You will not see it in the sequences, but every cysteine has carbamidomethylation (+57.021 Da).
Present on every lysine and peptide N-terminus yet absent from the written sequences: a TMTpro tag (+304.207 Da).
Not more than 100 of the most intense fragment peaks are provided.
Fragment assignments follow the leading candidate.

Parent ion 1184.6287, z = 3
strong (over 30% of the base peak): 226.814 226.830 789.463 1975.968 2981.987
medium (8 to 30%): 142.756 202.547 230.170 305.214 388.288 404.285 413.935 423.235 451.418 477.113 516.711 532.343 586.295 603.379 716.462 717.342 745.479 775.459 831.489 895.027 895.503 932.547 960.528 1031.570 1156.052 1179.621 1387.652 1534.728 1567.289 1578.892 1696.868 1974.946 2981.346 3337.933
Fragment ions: 423.235 (y3), 586.295 (y4), 717.342 (y5), 1387.652 (y11), 1534.728 (y12), 1974.946 (y16), 404.285 (b1), 532.343 (b2), 603.379 (b3), 716.462 (b4), 831.489 (b5), 960.528 (b6), 1031.570 (b7), 789.463 (b9++), 305.214 (whole tag)
Call: VQALDEANKPLTEFSNIQEVMYTFR (0.99)
Mods: only the fixed ones | Chemical formula: C147[13C]14H253N35[15N]4O48S | Calculated monoisotopic mass: 3550.8627 Da | Mass error: +0.4 ppm | Explained intensity: 33% | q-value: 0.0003 | Organism: Bdellovibrio bacteriovorus | Measured neutral mass: 3550.864 Da | Order not shown by the fragments: N8-K9, P10-E13, S15-V20, T23-R25

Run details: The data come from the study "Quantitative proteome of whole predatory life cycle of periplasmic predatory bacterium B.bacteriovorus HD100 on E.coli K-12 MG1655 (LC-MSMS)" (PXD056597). Organism of origin: Bdellovibrio bacteriovorus HD100. Recorded for this sample: strain: HD100 and K-12 MG1655; material: cell pellet; genotype: wild type; medium: Ca/HEPES buffer. Peptides were produced with trypsin as the protease. Note that the instrument was Orbitrap Fusion Lumos.